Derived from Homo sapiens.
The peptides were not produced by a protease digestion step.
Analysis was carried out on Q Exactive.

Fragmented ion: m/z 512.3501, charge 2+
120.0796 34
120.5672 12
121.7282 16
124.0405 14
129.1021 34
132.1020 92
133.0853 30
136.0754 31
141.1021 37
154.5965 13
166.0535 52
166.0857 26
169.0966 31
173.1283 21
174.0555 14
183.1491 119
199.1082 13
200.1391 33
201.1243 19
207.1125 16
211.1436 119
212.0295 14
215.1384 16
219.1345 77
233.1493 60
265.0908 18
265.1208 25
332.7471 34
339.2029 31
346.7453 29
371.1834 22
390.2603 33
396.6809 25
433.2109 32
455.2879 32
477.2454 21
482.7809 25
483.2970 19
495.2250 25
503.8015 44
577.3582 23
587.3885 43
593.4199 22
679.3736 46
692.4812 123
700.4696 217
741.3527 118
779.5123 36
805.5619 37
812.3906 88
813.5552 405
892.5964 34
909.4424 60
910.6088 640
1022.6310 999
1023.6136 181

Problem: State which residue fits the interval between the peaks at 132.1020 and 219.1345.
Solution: The match is serine (S): gap 87.0325, residue mass 87.0320.

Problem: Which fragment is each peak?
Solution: y(1) at 132.1020 | y(2) at 219.1345 | y(5) at 587.3885 | y(6) at 700.4696 | y(7) at 813.5552 | y(8) at 910.6088 | b(2) at 211.1436 | b(5) at 593.4199 | b(6) at 692.4812 | b(6)^2 at 346.7453 | b(7) at 805.5619 | b(8) at 892.5964 | y(2)-H2O at 201.1243 | a(2) at 183.1491

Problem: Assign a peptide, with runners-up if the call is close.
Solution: {"LPLLRVLSI": "almost certain"}

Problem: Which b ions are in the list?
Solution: b2, b5, b6, b7 and b8.

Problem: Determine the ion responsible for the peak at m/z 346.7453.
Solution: The annotation at m/z 346.7453 is b(6)^2, which stands for the first 6 residues (LPLLRV), charge 2+.